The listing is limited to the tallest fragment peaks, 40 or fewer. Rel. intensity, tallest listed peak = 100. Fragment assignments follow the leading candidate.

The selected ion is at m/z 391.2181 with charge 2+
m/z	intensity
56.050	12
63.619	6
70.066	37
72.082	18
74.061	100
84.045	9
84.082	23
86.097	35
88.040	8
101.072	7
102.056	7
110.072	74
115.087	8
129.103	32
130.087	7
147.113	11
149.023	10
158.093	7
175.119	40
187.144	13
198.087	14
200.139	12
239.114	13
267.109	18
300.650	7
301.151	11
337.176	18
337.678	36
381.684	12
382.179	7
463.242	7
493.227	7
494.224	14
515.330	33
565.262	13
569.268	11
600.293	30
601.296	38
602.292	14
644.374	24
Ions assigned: 110.072 imm. H; 175.119 y1; 515.330 y5; 644.374 y6; 267.109 b2; 72.082 imm. V; 239.114 a2; 84.045 imm. E-H2O; 158.093 y1-NH3; 102.056 imm. E
Peptide call: HEAVAVR [strong]
Theoretical neutral mass: 780.4242 Da | Mass error: -3.3 ppm | Matched intensity: 30% | Cleavages seen: 3 of 6 | Order taken from the database: A3-V6

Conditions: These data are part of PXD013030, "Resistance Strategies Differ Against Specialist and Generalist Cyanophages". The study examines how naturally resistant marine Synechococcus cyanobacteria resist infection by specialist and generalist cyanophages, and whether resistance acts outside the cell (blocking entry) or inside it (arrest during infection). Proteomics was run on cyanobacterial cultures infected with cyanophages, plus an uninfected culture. Digestion of the proteins employed trypsin. Acquisition: HCD on Q Exactive.